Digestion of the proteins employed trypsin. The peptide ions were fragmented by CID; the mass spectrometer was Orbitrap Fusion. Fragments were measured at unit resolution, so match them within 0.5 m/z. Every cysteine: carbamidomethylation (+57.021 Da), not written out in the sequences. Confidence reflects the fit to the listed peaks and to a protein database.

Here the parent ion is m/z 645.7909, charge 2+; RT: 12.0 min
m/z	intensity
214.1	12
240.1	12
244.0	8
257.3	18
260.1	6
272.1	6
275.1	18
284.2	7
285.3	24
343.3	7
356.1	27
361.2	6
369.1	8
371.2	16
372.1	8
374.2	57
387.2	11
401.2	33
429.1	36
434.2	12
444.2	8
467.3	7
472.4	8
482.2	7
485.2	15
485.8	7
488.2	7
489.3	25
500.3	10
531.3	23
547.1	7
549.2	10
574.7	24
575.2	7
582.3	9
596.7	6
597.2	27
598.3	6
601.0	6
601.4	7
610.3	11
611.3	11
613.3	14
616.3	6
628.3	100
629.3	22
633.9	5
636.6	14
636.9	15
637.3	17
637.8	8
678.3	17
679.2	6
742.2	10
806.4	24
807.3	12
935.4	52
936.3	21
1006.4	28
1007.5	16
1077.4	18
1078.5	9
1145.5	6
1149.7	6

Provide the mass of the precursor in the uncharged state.
Taking the proton mass 1.00728 off the m/z and then multiplying by 2 gives 1289.567 Da.

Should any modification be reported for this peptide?
Nope.

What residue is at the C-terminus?
K (lysine).

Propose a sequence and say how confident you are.
AAAAAEQEDDATK, 0.99

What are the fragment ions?
y4 at 434.2, y5 at 549.2, y6 at 678.3, y7 at 806.4, y8 at 935.4, y9 at 1006.4, y10 at 1077.4, y11^2 at 574.7, y12^2 at 610.3, b3 at 214.1, b4 at 285.3, b5 at 356.1, b6 at 485.2, b7 at 613.3, b8 at 742.2, y5-H2O at 531.3, b6-H2O at 467.3, precursor-H2O^2 at 636.9, y6 iso1 at 679.2, y7 iso1 at 807.3, y8 iso1 at 936.3, y9 iso1 at 1007.5, y10 iso1 at 1078.5

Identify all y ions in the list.
y4, y5, y6, y7, y8, y9, y10, y11 and y12.

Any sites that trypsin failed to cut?
Missed cleavages: none.

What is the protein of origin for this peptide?
E1 ubiquitin-activating enzyme (AB1Y20_007179, A0AB34IWQ4), residues 838 to 850.